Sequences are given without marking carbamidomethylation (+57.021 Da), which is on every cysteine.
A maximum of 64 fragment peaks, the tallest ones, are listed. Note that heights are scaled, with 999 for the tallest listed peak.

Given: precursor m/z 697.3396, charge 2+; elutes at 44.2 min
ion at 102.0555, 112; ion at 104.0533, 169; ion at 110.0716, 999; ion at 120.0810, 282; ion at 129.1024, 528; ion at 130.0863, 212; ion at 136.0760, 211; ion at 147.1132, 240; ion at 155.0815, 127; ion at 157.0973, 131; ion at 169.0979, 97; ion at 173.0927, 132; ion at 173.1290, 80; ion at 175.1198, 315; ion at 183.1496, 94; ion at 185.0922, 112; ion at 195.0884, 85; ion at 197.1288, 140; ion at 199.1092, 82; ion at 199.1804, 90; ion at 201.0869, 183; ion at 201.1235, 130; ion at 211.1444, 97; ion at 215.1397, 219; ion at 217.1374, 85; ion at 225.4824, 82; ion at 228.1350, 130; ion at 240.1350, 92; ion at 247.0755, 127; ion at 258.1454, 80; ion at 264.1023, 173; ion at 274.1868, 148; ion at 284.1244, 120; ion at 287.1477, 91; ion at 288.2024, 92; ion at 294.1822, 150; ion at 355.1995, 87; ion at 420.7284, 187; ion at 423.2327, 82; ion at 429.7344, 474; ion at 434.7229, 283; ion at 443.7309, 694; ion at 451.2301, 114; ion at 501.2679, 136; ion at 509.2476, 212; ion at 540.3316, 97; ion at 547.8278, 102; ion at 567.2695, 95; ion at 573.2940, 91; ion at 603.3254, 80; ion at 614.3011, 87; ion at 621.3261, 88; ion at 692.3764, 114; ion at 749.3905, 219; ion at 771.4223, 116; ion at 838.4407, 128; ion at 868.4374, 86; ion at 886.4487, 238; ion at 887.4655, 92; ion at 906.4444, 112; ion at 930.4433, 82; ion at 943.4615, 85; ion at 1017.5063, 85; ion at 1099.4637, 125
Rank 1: EALHGLAGHMINM (secure)
Mods: none | Matched intensity: 43% | Bond coverage: 8 of 12 | Neutral mass: 1392.665 Da | Residues whose order the peaks leave open: E1-A2, L3-H4, G5-L6, N12-M13
Peak assignments:
- a1, 102.0555
- imm M, 104.0533
- imm H, 110.0716
- a2, 173.0927
- internal HG, 195.0884
- b2, 201.0869
- internal IN, 228.1350
- y2-NH3, 247.0755
- y2, 264.1023
- a4, 423.2327
- b9-H2O 2+, 434.7229
- b9 2+, 443.7309
- b4, 451.2301
- b10 2+, 509.2476
- b6-H2O, 603.3254
- b12-NH3 2+, 614.3011
- b6, 621.3261
- b7, 692.3764
- b8, 749.3905
- b9-H2O, 868.4374
- b9, 886.4487
- y9, 943.4615
- b10, 1017.5063

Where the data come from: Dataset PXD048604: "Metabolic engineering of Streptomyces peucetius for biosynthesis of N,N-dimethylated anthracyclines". The sample under study is from Streptomyces peucetius subsp. caesius. Proteolytic enzyme: trypsin. MS/MS on Q Exactive HF, fragmentation by HCD.